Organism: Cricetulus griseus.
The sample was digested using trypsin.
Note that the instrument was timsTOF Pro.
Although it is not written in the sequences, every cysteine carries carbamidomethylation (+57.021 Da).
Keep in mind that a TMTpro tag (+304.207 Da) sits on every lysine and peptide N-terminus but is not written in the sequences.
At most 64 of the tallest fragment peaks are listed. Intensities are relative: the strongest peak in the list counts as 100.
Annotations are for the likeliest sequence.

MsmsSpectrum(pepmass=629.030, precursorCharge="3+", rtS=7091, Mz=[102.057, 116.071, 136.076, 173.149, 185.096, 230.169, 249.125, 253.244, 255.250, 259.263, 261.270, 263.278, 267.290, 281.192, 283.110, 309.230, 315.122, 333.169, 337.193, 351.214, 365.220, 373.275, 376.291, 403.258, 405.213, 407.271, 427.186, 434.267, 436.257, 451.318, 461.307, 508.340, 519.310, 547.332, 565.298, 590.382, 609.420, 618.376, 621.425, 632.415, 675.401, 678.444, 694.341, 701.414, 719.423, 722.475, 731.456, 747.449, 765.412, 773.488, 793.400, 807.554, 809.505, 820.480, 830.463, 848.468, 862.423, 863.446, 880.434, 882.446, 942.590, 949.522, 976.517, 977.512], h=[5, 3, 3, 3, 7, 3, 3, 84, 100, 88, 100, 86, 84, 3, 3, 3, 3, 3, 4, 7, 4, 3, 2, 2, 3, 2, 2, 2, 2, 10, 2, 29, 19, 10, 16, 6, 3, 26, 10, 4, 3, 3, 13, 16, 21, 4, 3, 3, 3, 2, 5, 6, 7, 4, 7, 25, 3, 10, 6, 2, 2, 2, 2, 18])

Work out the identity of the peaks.
| m/z | ion |
|---|---|
| 451.32 | y1 +K |
| 508.34 | y2 +G |
| 621.43 | y3 +L |
| 722.48 | y4 +T |
| 809.51 | y5 +S |
| 519.31 | b2 +VD |
| 618.38 | b3 +V |
| 719.42 | b4 +T |
| 848.47 | b5 +E |
| 977.51 | b6 +E |
| 701.41 | b4-H2O |
| 830.46 | b5-H2O |
| 376.29 | a1 |
| 590.38 | a3 |
| 949.52 | a6 |

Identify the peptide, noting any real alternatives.
VDVTEEVSTLGK
Posterior probability: 99%

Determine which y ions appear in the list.
y1, y2, y3, y4 and y5.